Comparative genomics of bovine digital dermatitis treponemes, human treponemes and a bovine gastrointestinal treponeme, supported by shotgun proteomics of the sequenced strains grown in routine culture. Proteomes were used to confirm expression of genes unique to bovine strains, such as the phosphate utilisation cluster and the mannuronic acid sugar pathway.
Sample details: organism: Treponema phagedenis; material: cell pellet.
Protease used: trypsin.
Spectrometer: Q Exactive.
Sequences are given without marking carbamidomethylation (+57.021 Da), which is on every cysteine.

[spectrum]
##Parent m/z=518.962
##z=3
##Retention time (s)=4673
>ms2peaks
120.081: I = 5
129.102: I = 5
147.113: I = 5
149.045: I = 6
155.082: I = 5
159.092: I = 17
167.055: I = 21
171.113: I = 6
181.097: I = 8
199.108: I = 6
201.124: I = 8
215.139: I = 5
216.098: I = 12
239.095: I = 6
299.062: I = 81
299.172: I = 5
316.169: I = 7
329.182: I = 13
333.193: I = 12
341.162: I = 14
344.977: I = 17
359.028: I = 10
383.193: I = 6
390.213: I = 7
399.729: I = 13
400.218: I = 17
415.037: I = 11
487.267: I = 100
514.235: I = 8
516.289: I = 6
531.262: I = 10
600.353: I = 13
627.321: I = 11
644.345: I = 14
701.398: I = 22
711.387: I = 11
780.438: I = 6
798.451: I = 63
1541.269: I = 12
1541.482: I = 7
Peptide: TNLAMLIPTLPGWK
Confidence: weak, 50%
Not ruled out: TNLAMLIPTIPGWK - weak, 50%
Leucine and isoleucine cannot be told apart here.
Interpreted peaks, assuming the first:
147.113 → y(1)
333.193 → y(2)
390.213 → y(3)
487.267 → y(4)
600.353 → y(5)
701.398 → y(6)
798.451 → y(7)
399.729 → y(7)^2
216.098 → b(2)
329.182 → b(3)
400.218 → b(4)
531.262 → b(5)
644.345 → b(6)
129.102 → y(1)-18
316.169 → y(2)-17
780.438 → y(7)-18
383.193 → b(4)-17
514.235 → b(5)-17
627.321 → b(6)-17
155.082 → internal PG
171.113 → internal PT-28
181.097 → internal PT-18
199.108 → internal PT
215.139 → internal TL
299.172 → internal NLA
341.162 → internal PGW
159.092 → W immonium